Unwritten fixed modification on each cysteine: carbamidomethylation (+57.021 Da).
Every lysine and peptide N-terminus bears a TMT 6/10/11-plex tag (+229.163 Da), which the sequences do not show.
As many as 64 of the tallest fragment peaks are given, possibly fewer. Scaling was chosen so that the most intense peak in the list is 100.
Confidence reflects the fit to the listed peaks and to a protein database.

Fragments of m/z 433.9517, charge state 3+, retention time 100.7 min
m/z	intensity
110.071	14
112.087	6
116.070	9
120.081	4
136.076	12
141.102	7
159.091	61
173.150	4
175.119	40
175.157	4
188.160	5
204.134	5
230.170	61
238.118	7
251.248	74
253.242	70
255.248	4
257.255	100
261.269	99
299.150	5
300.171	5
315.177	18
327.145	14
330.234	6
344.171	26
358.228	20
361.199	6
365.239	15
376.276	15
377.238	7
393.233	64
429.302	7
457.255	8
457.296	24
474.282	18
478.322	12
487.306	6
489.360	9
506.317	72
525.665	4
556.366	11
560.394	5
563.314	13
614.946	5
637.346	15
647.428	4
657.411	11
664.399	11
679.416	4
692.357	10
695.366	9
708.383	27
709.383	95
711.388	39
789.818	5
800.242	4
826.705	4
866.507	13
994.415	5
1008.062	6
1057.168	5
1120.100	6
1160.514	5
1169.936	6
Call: QVVPSALK
Estimated confidence: very likely, 90%
Theoretical neutral mass: 1298.8328 Da
Backbone bonds with an ion: 7 of 7
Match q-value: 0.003
Source protein: Large ribosomal subunit protein uL13 (MGAL_10B071448, A0A8B6G7J5)
Protein's organism: Mytilus galloprovincialis
Measured neutral mass: 1298.833 Da
Order taken from the database: none
Ion assignments: {"230.170": "cleaved tag", "457.296": "b2", "358.228": "b1", "376.276": "y1", "556.366": "b3", "489.360": "y2", "429.302": "a2", "330.234": "a1", "560.394": "y3", "647.428": "y4"}

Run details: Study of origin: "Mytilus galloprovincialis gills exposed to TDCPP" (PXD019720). Organism of origin: Mytilus galloprovincialis. Experimental condition: run type: fraction series; material: gills; mixed conditions: control, solvent control (acetone) and TDCPP 10 µg/L at 7 and 28 days; extract: high pH reversed-phase peptide fraction; fraction: fraction 7. Proteins were cut into peptides with trypsin. These spectra were measured on LTQ Orbitrap Elite.